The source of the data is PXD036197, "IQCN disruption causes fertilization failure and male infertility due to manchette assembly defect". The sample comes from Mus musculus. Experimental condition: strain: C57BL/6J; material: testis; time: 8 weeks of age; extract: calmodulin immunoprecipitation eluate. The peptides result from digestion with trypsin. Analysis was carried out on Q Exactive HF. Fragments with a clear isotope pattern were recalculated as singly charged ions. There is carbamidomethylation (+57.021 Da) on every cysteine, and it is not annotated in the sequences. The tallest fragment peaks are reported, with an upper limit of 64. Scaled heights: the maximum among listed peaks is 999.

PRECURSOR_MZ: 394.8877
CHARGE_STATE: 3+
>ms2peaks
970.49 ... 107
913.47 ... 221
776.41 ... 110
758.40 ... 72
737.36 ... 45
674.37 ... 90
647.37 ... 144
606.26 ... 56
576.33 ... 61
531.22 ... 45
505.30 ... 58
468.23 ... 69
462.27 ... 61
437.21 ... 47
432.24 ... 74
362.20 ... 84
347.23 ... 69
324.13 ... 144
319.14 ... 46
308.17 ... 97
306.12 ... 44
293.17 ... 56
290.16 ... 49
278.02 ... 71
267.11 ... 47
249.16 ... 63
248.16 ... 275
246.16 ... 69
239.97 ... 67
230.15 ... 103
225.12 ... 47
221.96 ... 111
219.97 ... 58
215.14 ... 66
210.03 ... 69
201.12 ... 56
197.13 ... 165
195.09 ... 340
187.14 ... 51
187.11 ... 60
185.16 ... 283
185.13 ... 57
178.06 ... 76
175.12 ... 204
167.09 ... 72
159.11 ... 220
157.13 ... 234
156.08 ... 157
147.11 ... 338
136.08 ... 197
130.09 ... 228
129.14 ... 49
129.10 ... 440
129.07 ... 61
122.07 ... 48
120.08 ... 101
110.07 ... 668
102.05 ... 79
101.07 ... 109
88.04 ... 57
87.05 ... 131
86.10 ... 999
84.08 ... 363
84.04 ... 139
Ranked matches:
#1 VLGHEAAGTVTK, 99%
PTMs: none | Formula: C51H87N15O17 | Calculated monoisotopic mass: 1181.6404 Da | Precursor error: +0.7 ppm | Explained intensity: 64% | Bond coverage: 8 of 11 | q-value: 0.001 | Order not fixed by the main ion series: V1-L2, G8-T9
What each peak is: 86.10 is imm. L/I | 110.07 is imm. H | 129.10 is y1-18 | 84.08 is imm. K-17 | 195.09 is int. GH | 147.11 is y1 | 185.16 is a2 | 248.16 is y2 | 130.09 is y1-17 | 913.47 is y9 | 324.13 is int. GHE | 647.37 is y7 | 84.04 is imm. E-18 | 776.41 is y8 | 101.07 is int. AG-28 | 970.49 is y10 | 230.15 is y2-18 | 308.17 is int. LGH | 102.05 is imm. E | 758.40 is y8-18 | 167.09 is int. GH-28 | 347.23 is y3 | 129.07 is int. AG | 505.30 is y5 | 201.12 is int. TV | 267.11 is int. HE | 306.12 is int. GHE-18